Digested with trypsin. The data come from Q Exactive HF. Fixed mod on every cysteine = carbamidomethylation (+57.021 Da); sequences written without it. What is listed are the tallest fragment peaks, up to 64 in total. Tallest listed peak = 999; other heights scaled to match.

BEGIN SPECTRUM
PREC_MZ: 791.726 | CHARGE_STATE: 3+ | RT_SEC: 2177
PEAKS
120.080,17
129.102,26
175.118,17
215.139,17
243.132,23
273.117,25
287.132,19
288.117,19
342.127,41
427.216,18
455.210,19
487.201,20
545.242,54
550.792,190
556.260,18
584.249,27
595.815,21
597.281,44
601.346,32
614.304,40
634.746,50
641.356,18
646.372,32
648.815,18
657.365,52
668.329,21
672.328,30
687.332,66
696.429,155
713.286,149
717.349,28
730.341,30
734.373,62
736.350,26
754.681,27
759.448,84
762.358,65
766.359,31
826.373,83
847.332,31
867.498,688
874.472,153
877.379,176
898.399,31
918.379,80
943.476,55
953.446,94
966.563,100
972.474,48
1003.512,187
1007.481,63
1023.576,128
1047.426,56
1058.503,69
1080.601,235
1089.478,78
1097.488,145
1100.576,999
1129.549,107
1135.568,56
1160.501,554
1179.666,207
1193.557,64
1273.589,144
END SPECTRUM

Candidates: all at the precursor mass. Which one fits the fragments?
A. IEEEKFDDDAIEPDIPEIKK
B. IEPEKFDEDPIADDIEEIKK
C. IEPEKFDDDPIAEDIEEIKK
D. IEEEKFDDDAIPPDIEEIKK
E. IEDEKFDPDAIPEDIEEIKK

Result: E, IEDEKFDPDAIPEDIEEIKK. Ion matches (b and y): 2 for A, 4 for B, 7 for C, 4 for D and 14 for E.

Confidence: firm, 99%
Interpreted peaks: 120.080 = imm(F), 129.102 = y1-H2O, 215.139 = a2, 243.132 = b2, 342.127 = int. PED, 455.210 = int. IPED, 487.201 = b4, 545.242 = b9^2+, 550.792 = y9^2+, 584.249 = int. PEDIE, 597.281 = b5-H2O, 646.372 = y5, 759.448 = y6, 762.358 = b6, 874.472 = y7, 877.379 = b7, 1003.512 = y8, 1089.478 = b9, 1100.576 = y9, 1160.501 = b10, 1273.589 = b11